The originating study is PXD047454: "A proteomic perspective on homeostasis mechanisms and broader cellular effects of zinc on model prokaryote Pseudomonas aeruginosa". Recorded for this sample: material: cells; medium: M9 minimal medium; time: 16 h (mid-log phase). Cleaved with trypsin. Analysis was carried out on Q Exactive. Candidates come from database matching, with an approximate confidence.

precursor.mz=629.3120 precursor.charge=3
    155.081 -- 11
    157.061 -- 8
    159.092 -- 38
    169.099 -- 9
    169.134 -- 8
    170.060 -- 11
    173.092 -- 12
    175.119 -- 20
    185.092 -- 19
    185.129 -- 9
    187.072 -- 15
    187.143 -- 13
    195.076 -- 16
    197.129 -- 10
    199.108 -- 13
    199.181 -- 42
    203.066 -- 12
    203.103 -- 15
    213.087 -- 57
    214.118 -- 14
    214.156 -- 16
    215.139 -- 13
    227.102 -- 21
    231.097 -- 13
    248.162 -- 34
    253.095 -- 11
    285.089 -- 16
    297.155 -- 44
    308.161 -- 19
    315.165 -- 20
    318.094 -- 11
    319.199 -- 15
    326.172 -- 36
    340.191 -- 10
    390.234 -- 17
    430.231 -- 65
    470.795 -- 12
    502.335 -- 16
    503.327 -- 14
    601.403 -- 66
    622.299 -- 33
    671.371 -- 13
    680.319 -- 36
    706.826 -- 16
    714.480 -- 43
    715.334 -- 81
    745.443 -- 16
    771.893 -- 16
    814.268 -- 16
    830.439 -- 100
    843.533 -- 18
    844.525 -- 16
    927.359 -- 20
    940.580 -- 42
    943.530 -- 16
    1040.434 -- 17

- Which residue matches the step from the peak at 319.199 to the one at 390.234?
  The match is alanine (A): gap 71.035, residue mass 71.037.

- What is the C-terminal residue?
  Lysine, written K.

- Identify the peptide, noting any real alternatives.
  ETLIADMDDHEIIAATK
Match probability: 0.99

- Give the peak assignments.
  a2 = 203.10 | b2-H2O = 213.09 | b2 = 231.10 | y2 = 248.16 | y3 = 319.20 | b3-H2O = 326.17 | y4 = 390.23 | y5 = 503.33 | y11^2 = 622.30 | y13-NH3^2 = 706.83 | y13^2 = 715.33 | y7 = 745.44